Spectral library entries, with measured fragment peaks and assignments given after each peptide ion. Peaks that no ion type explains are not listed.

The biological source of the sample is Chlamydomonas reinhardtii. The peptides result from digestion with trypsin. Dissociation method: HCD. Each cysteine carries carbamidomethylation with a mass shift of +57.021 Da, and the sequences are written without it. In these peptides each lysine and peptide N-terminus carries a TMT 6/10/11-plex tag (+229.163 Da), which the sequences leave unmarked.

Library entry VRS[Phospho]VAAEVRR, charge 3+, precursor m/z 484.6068
112.087 <33> "R-NH3 immonium"
157.108 <16> "y1-H2O"
158.092 <11> "y1-NH3"
175.118 <100> "y1"
215.647 <19> "y3²⁺"
230.169 <26> "whole tag"
243.172 <51> "b2²⁺"
277.683 <54> "b3-H3PO4²⁺"
301.242 <8> "a1"
326.671 <17> "b3²⁺"
327.217 <25> "b4-H3PO4²⁺"
329.237 <13> "b1"
413.260 <6> "y3-NH3"
451.945 <70> "p-H3PO4³⁺"
462.774 <25> "b7-H3PO4²⁺"
468.311 <7> "b2-NH3"
512.306 <6> "b8-H3PO4²⁺"
590.356 <9> "b9-H3PO4²⁺"
613.340 <10> "y5-NH3"
684.374 <7> "y6-NH3"
924.545 <12> "b7-H3PO4"
Est. probability: 99%

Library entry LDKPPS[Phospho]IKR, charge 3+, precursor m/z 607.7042
112.086 <1> "R-NH3 immonium"
175.118 <5> "y1"
230.169 <16> "whole tag"
315.258 <2> "a1"
323.232 <1> "y3²⁺"
343.252 <2> "b1"
408.271 <3> "b3²⁺"
454.796 <3> "y6-H3PO4²⁺"
455.316 <1> "KP internal"
456.798 <1> "b4²⁺"
458.279 <11> "b2"
539.835 <1> "b6-H3PO4²⁺"
575.042 <100> "p-H3PO4³⁺"
633.423 <13> "y7-H3PO4²⁺"
690.935 <2> "y8-H3PO4²⁺"
811.531 <1> "y5-H3PO4"
815.538 <2> "b3"
908.582 <4> "y6-H3PO4"
Est. probability: 99%

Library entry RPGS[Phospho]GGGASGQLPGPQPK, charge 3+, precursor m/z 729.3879
155.081 <7> "PG internal"
198.123 <3> "PQ-CO internal"
226.118 <15> "PQ internal"
230.169 <9> "whole tag"
283.138 <4> "GPQ internal"
305.185 <4> "b4-H3PO4²⁺"
341.208 <4> "y4-NH3²⁺"
349.722 <7> "y4²⁺"
376.274 <8> "y1"
378.232 <2> "y5²⁺"
380.191 <10> "PGPQ internal"
386.270 <10> "b1"
426.759 <21> "y6²⁺"
469.752 <2> "b9-H3PO4²⁺"
473.326 <100> "y2"
475.224 <2> "b8²⁺"
483.300 <2> "y7²⁺"
498.262 <5> "b10-H3PO4²⁺"
509.735 <2> "b9-H2O²⁺"
538.245 <2> "b10-H2O²⁺"
562.291 <38> "b11-H3PO4²⁺"
584.357 <7> "y3-NH3"
601.384 <3> "y3"
602.274 <2> "b11-H2O²⁺"
609.364 <6> "b4-H3PO4"
611.279 <13> "b11²⁺"
618.833 <8> "b12-H3PO4²⁺"
667.818 <2> "b12²⁺"
698.437 <11> "y4"
755.457 <15> "y5"
852.510 <37> "y6"
995.519 <4> "b10-H3PO4"
1123.574 <11> "b11-H3PO4"
1221.550 <2> "b11"
1236.658 <6> "b12-H3PO4"
Est. probability: 90%
Next best: RPGSGGGAS[Phospho]GQLPGPQPK, probability 5%

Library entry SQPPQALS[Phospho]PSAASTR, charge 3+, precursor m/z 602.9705
112.087 <4> "R-NH3 immonium"
158.092 <8> "y1-NH3"
167.081 <10> "PS-H2O internal"
175.119 <24> "y1"
185.092 <3> "PS internal"
195.112 <3> "PP internal"
230.170 <44> "whole tag"
317.202 <15> "b1"
323.170 <7> "QPP internal"
363.198 <3> "y3"
379.693 <4> "y8-H3PO4²⁺"
417.266 <9> "a2"
427.251 <7> "b2-H2O"
434.235 <9> "y4"
445.260 <100> "b2"
505.272 <10> "y5"
542.312 <3> "b3"
592.303 <19> "y6"
689.356 <23> "y7"
739.427 <3> "a5"
758.377 <9> "y8-H3PO4"
767.423 <14> "b5"
838.461 <7> "b6"
871.462 <13> "y9-H3PO4"
942.497 <9> "y10-H3PO4"
Est. probability: 99%